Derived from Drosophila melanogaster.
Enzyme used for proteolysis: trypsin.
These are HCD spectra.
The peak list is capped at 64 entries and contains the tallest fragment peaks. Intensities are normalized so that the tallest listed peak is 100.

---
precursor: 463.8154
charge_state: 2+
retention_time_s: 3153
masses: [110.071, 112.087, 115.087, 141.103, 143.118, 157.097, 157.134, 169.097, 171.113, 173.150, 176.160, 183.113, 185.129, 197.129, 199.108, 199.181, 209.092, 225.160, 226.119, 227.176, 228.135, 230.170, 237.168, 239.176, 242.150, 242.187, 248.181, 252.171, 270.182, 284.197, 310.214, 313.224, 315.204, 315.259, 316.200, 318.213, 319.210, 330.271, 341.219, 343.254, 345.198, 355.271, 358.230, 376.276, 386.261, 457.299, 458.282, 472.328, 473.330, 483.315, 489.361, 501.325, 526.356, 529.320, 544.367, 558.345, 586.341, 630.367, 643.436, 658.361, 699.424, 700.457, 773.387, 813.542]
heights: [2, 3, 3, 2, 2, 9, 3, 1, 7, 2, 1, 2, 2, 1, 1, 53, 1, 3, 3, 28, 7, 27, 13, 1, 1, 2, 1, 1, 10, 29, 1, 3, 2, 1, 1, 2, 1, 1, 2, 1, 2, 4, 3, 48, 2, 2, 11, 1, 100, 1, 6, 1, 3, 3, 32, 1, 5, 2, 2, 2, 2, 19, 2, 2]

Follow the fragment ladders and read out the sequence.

Precursor record: m/z 463.8154 | charge 2+ | neutral mass 925.616 Da.

y ladder as read from the C-terminus, with water plus a proton (19.018) as the base:
y1 376.276: +357.258 = K(+229.16)
y2 473.330: +97.054 = P
y3 544.367: +71.037 = A
y4 643.436: +99.069 = V
y5 700.457: +57.021 = G
y6 813.542: +113.085 = L/I
Remainder from the last y ion to MH+: 113.08 = L/I

Series: b; read from: N-terminus; start: a proton (1.007):
b2 227.176: +226.169 = possibly L/I + L/I
b3 284.197: +57.021 = G

Record: peptide ILGVAPK[TMT6plex], matched; mass 925.616 Da, calculated. Telling L from I takes more than these masses.

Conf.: near certain, 99%
Assigned peaks: 141.103: int(AP-CO), 143.118: int(LG-CO), 157.097: int(GV), 169.097: int(AP), 171.113: int(LG), 199.181: a2, 227.176: b2, 228.135: int(GVA), 230.170: tag ion, 270.182: int(LGV), 284.197: b3, 341.219: int(LGVA), 376.276: y1, 473.330: y2, 526.356: y3-H2O, 544.367: y3, 643.436: y4, 700.457: y5, 813.542: y6